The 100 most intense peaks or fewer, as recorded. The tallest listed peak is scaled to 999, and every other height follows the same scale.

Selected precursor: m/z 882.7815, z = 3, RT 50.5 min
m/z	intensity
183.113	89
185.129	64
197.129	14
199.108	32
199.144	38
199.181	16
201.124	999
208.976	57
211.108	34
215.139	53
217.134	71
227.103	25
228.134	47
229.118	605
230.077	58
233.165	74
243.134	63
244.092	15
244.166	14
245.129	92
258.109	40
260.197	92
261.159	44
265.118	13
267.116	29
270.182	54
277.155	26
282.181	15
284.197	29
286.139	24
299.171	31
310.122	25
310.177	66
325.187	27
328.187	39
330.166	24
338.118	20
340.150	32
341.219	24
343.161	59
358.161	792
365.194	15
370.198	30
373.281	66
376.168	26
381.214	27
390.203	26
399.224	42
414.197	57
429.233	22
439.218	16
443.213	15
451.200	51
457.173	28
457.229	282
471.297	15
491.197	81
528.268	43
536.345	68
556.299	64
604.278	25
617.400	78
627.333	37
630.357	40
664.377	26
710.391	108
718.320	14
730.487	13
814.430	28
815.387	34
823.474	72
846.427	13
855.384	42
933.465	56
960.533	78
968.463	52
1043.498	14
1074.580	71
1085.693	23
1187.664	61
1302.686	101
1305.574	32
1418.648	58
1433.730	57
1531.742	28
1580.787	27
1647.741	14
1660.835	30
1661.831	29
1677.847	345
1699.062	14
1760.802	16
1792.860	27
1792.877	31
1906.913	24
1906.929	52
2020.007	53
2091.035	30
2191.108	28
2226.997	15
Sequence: DIEVVAINDPFMDLNHLC(pam)YLLK
Conf.: probable
PTMs: propionamide on C18 | Molecular formula: C120H188N28O35S2 | Error: -0.2 ppm | Intensity explained: 79% | Bonds covered: 19 of 21 | Protein: Glyceraldehyde-3-phosphate dehydrogenase (PF3D7_1462800, Q8IKK7) | Precursor neutral mass: 2645.323 Da | Order not fixed by the main ion series: D1-I2, L21-K22
Peaks accounted for:
185.129,int(AI)
199.144,int(VV)
201.124,a2
211.108,b2-18
215.139,int(IE-28)
217.134,int(PF-28)
228.134,int(IN)
229.118,b2
230.077,int(ND)
243.134,int(IE)
245.129,int(PF)
260.197,y2
270.182,int(VVA)
277.155,int(YL)
284.197,int(VAI)
299.171,int(AIN)
310.122,int(C(pam)Y-28)
310.177,int(EVV-18)
328.187,int(EVV)
330.166,a3
338.118,int(C(pam)Y)
340.150,b3-18
343.161,int(IND)
358.161,b3
365.194,int(LNH)
373.281,y3
376.168,int(PFM)
399.224,int(EVVA)
414.197,int(AIND)
429.233,a4
439.218,b4-18
451.200,int(LC(pam)Y)
457.229,b4
491.197,int(DPFM)
536.345,y4
556.299,b5
604.278,int(PFMDL)
627.333,b6
710.391,y5
718.320,int(PFMDLN)
823.474,y6
960.533,y7
1074.580,y8
1187.664,y9
1302.686,y10
1433.730,y11
1580.787,y12
1660.835,y13-17
1661.831,y13-17 isotope
1677.847,y13
1792.877,y14
1906.913,y15
2020.007,y16
2091.035,y17

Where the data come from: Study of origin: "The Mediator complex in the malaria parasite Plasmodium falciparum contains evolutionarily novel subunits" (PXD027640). The specimen is from Plasmodium falciparum 3D7. Recorded for this sample: strain: 3D7; genotype: PfMed31 HA-tagged; treatment: bait: PfMed31-HA. Enzyme used for proteolysis: trypsin. The instrument used was Q Exactive.